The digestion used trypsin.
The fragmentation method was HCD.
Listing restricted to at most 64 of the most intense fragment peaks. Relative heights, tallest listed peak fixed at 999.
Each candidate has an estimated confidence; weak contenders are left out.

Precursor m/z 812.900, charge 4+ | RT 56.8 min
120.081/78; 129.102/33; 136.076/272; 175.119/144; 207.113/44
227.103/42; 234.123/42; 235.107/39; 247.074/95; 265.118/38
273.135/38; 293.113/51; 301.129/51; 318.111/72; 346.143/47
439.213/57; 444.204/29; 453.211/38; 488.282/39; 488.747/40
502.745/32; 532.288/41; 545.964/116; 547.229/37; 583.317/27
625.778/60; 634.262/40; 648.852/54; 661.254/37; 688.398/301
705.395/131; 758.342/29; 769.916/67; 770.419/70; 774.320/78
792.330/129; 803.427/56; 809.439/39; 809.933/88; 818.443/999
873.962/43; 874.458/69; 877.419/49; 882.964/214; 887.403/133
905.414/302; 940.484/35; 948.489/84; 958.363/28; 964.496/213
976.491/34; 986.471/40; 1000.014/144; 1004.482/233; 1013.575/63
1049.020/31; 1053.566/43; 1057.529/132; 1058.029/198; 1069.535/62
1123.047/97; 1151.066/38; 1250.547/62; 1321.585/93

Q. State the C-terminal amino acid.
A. Arginine, R.

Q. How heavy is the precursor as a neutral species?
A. 3247.571 Da, where the mass equals 4 times (m/z − 1.00728).

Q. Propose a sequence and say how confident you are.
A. FFDHSGTLVMDAYEPEISRLHDSLAIER - 99%

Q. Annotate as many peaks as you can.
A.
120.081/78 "Imm-F"; 129.102/33 "none"; 136.076/272 "Imm-Y"; 175.119/144 "y1"; 207.113/44 "internal-AY-CO"
227.103/42 "internal-EP"; 234.123/42 "none"; 235.107/39 "internal-AY"; 247.074/95 "internal-MD"; 265.118/38 "internal-YE-CO"
273.135/38 "none"; 293.113/51 "internal-YE"; 301.129/51 "none"; 318.111/72 "internal-MDA"; 346.143/47 "b6(2+)"
439.213/57 "none"; 444.204/29 "b8-H2O(2+)"; 453.211/38 "b8(2+)"; 488.282/39 "y4"; 488.747/40 "none"
502.745/32 "b9(2+)"; 532.288/41 "none"; 545.964/116 "y14(3+)"; 547.229/37 "b4"; 583.317/27 "internal-PEISR"
625.778/60 "b11(2+)"; 634.262/40 "b5"; 648.852/54 "y11(2+)"; 661.254/37 "none"; 688.398/301 "y6"
705.395/131 "y12(2+)"; 758.342/29 "none"; 769.916/67 "y13(2+)"; 770.419/70 "y13(2+) M+1"; 774.320/78 "b7-H2O"
792.330/129 "b7"; 803.427/56 "y7"; 809.439/39 "y14-H2O(2+)"; 809.933/88 "y14-NH3(2+)"; 818.443/999 "y14(2+)"
873.962/43 "y15-H2O(2+)"; 874.458/69 "y15-NH3(2+)"; 877.419/49 "a8"; 882.964/214 "y15(2+)"; 887.403/133 "b8-H2O"
905.414/302 "b8"; 940.484/35 "y8"; 948.489/84 "none"; 958.363/28 "none"; 964.496/213 "y16(2+)"
976.491/34 "a9"; 986.471/40 "b9-H2O"; 1000.014/144 "y17(2+)"; 1004.482/233 "b9"; 1013.575/63 "none"
1049.020/31 "y18-NH3(2+)"; 1053.566/43 "y9"; 1057.529/132 "y18(2+)"; 1058.029/198 "y18(2+) M+1"; 1069.535/62 "none"
1123.047/97 "y19(2+)"; 1151.066/38 "none"; 1250.547/62 "b11"; 1321.585/93 "b12"

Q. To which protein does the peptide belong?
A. Signal peptidase complex subunit 2 (SPCS2, Q15005), residues 196 to 223.

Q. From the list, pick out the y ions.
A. y1, y4, y6, y7, y8, y9, y11, y12, y13, y14, y15, y16, y17, y18 and y19.

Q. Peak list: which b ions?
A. b4, b5, b6, b7, b8, b9, b11 and b12.

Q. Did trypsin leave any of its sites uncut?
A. Yes; the enzyme missed 1, after R19.